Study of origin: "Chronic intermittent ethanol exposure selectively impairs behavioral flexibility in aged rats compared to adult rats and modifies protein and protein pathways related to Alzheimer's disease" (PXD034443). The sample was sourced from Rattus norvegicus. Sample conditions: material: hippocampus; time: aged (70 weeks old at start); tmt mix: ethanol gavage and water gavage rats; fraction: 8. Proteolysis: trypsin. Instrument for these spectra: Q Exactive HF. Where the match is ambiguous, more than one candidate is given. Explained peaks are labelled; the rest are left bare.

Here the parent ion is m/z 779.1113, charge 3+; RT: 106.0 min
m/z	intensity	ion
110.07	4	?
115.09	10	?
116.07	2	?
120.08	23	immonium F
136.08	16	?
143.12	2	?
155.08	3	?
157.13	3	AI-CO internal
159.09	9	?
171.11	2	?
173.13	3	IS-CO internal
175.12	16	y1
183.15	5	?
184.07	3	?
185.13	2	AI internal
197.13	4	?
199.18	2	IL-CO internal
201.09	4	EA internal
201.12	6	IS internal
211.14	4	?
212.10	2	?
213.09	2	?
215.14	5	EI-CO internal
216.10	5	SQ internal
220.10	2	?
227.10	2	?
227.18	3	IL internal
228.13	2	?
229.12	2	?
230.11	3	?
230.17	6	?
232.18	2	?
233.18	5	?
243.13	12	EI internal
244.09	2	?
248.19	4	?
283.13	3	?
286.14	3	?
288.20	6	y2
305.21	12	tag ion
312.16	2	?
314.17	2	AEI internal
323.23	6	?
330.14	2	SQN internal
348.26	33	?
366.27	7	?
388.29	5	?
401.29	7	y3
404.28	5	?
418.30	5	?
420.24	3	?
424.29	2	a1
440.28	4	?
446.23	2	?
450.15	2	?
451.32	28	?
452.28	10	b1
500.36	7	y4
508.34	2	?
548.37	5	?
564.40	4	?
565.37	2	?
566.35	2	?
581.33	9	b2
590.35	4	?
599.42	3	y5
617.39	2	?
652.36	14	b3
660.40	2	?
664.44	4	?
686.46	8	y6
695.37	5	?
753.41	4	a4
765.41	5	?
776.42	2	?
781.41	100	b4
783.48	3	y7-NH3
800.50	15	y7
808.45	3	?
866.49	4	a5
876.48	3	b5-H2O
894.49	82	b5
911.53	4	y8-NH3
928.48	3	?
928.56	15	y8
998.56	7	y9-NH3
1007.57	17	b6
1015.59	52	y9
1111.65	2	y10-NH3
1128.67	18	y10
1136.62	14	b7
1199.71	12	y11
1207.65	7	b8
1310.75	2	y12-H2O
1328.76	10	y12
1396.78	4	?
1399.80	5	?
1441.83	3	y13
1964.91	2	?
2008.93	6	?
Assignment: [TMTpro]-FEAEILEAISQNSVVIIR
Est. probability: 99%
Chemical formula: C99[13C]7H176N24[15N]2O32 | Monoisotopic mass: 2334.3120 Da | Explained intensity: 66% | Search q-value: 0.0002 | Species: Rattus norvegicus | Precursor neutral mass: 2334.312 Da | Order not shown by the fragments: none